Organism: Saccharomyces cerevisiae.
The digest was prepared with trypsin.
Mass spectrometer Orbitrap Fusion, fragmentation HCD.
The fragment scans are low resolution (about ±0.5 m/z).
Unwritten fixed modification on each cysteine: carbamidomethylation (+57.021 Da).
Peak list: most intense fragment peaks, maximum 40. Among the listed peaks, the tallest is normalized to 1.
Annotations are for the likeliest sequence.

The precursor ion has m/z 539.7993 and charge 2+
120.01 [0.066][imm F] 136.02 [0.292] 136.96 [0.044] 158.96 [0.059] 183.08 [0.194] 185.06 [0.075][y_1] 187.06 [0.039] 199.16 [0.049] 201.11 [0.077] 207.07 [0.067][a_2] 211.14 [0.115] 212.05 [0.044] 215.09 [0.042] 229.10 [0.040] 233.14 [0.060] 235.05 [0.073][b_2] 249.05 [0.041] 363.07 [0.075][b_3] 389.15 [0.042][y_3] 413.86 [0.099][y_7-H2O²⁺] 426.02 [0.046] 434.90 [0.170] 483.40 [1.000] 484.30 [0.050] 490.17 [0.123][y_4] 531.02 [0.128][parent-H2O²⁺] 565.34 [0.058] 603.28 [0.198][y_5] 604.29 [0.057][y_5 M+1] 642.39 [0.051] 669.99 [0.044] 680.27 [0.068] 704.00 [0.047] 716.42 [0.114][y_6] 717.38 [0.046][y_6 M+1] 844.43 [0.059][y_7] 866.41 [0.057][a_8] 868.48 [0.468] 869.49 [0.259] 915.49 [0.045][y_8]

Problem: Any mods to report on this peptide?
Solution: Yes. Present: a heavy SILAC label on R9.

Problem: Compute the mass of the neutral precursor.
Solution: 1077.584 Da; that is (m/z − 1.00728) times 2.

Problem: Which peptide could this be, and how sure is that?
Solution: YAQIITFGR[Label:13C(6)15N(4)]
Estimated probability: 0.99

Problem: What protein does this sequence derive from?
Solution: Cell wall assembly regulator SMI1 (SMI1, P32566), residues 261 to 269.

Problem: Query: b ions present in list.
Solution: b2 and b3.